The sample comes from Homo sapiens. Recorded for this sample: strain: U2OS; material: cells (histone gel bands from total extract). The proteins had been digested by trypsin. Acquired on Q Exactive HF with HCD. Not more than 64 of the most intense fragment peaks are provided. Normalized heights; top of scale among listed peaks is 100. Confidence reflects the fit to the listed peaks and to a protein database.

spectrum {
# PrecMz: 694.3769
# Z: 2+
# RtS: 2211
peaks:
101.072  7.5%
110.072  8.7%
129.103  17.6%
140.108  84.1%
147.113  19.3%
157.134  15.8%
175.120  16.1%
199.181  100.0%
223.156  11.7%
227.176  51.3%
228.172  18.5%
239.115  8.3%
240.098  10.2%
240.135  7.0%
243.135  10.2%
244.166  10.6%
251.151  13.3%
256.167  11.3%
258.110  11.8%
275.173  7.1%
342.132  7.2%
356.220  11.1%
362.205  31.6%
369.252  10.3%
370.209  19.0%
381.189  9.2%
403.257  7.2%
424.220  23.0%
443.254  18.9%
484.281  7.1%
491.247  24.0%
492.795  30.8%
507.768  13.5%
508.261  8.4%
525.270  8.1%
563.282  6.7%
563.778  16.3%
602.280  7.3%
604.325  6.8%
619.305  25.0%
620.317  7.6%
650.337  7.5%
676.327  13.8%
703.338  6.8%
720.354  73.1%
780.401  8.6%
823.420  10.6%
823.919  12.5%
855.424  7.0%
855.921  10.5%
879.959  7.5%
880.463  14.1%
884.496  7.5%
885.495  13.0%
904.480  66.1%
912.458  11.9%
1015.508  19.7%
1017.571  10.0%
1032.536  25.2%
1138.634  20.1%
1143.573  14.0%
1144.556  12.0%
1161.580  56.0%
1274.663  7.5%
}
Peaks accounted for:
y1 +K	147.113
y2 +Q	275.173
y3 +S	362.205
y4 +E	491.247
y5 +Q	619.305
y6 +T	720.354
y7 +K(prop)	904.480
y8 +Q	1032.536
y9 +E	1161.580
y10 +L	1274.663
b2 +LL	227.176
b3 +E	356.220
b4 +Q	484.281
y1-H2O	129.103
y5-NH3	602.280
y8-NH3	1015.508
y8-H2O^2+	507.768
y8-NH3^2+	508.261
y9-H2O	1143.573
y9-NH3	1144.556
a2	199.181
int. EQ-H2O	240.098
int. LE	243.135
int. EQ	258.110
imm. Q	101.072
Top hit: LLEQK(prop)TQESQK
Assignment confidence: 90%
Molecular formula: C59H102N16O22; Calculated mass: 1386.7355 Da; Error: +2.7 ppm; Bond coverage: 10 of 10; Protein's organism: Homo sapiens; Residues the ladder does not order: none